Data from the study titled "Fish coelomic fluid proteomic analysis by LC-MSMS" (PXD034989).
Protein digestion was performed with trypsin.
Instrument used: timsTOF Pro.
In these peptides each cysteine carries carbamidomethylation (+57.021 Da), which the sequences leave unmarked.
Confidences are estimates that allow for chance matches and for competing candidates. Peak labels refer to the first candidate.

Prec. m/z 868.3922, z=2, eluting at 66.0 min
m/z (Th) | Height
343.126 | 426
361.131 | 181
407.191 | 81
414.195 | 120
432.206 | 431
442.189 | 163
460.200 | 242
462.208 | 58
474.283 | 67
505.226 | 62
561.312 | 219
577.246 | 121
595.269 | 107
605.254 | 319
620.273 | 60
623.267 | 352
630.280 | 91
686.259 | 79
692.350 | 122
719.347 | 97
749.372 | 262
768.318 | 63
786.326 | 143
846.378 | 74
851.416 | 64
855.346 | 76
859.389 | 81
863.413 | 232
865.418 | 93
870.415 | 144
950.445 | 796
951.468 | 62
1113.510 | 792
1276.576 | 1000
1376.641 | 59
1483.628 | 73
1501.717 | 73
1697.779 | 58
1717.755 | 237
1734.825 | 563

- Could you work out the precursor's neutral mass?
  Subtract 1.00728 from the m/z and multiply the result by 2: 1734.770 Da.

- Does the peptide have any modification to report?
  No modification to report.

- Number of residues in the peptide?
  Residue count: 15.

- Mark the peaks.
  y3	474.28
y4	561.31
y5	692.35
y6	749.37
y7	863.41
y7^2	432.21
y8	950.45
y9	1113.51
y10	1276.58
b4	361.13
b5	460.20
b6	623.27
b7	786.33
y7-NH3	846.38
y10-NH3^2	630.28
b4-H2O	343.13
b5-H2O	442.19
b6-H2O	605.25
b7-H2O	768.32
b8-H2O	855.35
a6	595.27
precursor-H2O^2	859.39
internal SGVY	407.19

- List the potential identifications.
  TDSGVYYSNGMSWIR - 0.99

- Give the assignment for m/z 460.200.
  That peak, m/z 460.200, is b5: the first 5 residues (TDSGV), charge 1+.

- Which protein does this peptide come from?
  Fibronectin (LOC113044581, A0A6P6JME4, Carassius auratus), residues 316 to 330; it is shared, with other genes numbering 53.

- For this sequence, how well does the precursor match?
  +1.5 ppm, based on a calculated m/z of 868.3909.

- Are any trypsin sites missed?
  No.